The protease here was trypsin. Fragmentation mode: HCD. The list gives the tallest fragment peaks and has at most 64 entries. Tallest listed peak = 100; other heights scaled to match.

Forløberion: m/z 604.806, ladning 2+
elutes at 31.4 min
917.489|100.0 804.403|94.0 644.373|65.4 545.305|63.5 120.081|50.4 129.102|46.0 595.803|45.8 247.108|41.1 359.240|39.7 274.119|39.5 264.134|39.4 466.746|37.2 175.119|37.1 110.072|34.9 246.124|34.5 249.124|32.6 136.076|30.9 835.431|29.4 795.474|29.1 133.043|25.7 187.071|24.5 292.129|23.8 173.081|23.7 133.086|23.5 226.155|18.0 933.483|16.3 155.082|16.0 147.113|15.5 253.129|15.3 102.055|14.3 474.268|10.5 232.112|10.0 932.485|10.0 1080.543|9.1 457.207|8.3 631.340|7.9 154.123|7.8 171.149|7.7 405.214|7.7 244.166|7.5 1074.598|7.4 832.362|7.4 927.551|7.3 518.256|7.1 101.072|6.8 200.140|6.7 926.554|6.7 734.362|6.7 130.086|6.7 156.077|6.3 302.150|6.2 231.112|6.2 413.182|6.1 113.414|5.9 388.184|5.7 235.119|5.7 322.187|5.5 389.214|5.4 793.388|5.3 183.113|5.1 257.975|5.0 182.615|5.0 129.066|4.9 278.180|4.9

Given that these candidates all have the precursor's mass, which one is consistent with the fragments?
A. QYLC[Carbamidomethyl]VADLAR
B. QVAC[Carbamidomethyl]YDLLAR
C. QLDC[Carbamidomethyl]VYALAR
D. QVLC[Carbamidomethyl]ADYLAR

QYLC[Carbamidomethyl]VADLAR, labeled A.

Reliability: secure
Marked peaks: 101.072 (a1) | 133.043 (imm(C(cam))) | 136.076 (imm(Y)) | 175.119 (y1) | 187.071 (AD internal) | 264.134 (a2) | 274.119 (b2-H2O) | 292.129 (b2) | 359.240 (y3) | 388.184 (b3-NH3) | 405.214 (b3) | 474.268 (y4) | 545.305 (y5) | 595.803 (parent-H2O^2) | 644.373 (y6) | 804.403 (y7) | 832.362 (b7-H2O) | 917.489 (y8) | 1080.543 (y9)